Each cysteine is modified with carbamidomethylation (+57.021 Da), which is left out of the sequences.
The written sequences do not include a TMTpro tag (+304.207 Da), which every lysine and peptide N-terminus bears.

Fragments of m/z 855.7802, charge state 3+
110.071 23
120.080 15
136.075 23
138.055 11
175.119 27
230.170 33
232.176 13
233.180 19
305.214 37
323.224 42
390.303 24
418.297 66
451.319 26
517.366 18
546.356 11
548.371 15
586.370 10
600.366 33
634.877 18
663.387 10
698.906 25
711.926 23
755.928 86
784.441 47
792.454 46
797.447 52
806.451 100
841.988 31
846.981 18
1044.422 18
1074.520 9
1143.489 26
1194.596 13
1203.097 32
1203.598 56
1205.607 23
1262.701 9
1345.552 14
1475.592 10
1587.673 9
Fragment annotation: 175.119: y1, 1044.422: y8, 1143.489: y9, 1345.552: y11, 1587.673: y13, 1074.520: y15^2, 418.297: b1, 546.356: b2, 711.926: b7^2, 390.303: a1, 136.075: imm(Y), 305.214: intact tag
Ranking:
#1 IQKLESDVSAQMEYCR (90%)
Modifications: only the fixed ones | Formula: C97[13C]14H183N25[15N]4O35S2 | Precursor mass error: -1.4 ppm | Matched intensity: 26% | Bonds covered: 7 of 15 | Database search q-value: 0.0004 | Precursor neutral mass: 2564.319 Da

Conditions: The biological material was derived from Homo sapiens. The digest was prepared with trypsin. Instrument: Orbitrap Exploris 480 (fragmentation by HCD).